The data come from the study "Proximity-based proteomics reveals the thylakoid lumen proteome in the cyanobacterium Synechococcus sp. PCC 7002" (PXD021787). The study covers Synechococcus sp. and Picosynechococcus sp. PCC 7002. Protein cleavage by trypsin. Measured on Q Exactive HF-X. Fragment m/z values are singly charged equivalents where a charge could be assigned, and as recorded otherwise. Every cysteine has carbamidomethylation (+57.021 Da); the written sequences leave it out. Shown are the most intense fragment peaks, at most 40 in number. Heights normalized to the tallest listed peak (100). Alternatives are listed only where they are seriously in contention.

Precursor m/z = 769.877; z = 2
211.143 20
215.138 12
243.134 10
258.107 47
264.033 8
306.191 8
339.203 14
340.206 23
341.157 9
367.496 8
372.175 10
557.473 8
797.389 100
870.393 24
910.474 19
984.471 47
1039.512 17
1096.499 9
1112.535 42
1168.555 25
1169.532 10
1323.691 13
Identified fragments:
* 797.389 = y6
* 910.474 = y7
* 1039.512 = y8
* 1168.555 = y9
* 258.107 = b3
* 211.143 = internal IP
* 215.138 = internal LE-CO
* 243.134 = internal LE
* 372.175 = internal LEE
Rank 1: DAALEEIPTNFYR
Assignment confidence: good
Theoretical neutral mass: 1537.7413 Da; Share of listed intensity explained: 54%; Bond coverage: 5 of 12; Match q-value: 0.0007; Protein: Photosystem II assembly lipoprotein Ycf48 (ycf48, Q8RSW4); Neutral mass: 1537.739 Da; Order taken from the database: D1-A3, P8-R13